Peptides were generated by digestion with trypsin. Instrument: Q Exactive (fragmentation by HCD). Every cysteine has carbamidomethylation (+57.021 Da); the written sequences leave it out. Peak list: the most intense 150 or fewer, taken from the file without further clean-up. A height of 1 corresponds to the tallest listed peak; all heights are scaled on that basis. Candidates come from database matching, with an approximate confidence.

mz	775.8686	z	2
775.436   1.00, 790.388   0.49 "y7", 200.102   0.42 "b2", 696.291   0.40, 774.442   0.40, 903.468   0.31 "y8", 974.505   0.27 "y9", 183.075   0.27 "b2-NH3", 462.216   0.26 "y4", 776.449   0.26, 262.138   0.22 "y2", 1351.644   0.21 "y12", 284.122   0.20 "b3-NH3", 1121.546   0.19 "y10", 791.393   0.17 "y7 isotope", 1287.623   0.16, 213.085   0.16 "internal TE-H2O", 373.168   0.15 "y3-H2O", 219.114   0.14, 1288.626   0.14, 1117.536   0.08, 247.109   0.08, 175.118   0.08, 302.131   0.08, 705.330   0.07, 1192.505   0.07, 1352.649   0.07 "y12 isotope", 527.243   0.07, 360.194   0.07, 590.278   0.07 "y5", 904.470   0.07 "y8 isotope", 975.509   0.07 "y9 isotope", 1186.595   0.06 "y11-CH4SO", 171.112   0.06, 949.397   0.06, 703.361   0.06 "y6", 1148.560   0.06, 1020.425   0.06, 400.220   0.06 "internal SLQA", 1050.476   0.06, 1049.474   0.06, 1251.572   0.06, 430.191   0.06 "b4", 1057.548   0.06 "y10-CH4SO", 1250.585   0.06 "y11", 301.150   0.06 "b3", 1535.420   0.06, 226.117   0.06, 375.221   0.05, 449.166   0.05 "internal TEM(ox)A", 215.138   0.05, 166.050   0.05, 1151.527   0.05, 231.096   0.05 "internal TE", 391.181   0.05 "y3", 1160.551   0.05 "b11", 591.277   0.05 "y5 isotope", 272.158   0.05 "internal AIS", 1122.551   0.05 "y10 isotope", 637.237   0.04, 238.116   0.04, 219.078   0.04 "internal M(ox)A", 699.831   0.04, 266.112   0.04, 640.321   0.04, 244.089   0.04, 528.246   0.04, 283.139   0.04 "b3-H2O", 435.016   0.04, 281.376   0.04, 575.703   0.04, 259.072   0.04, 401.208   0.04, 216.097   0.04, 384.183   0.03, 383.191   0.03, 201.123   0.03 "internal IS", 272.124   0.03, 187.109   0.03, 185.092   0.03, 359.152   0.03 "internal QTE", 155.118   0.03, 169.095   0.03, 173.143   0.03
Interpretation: AQTEM(ox)AISLQAEDK
Reliability: 99%
Modifications: oxidation on M5
Chemical formula: C63H107N17O26S
Theoretical neutral mass: 1549.7294 Da
Mass error: -4.3 ppm
Explained intensity: 49%
Observed mass: 1549.723 Da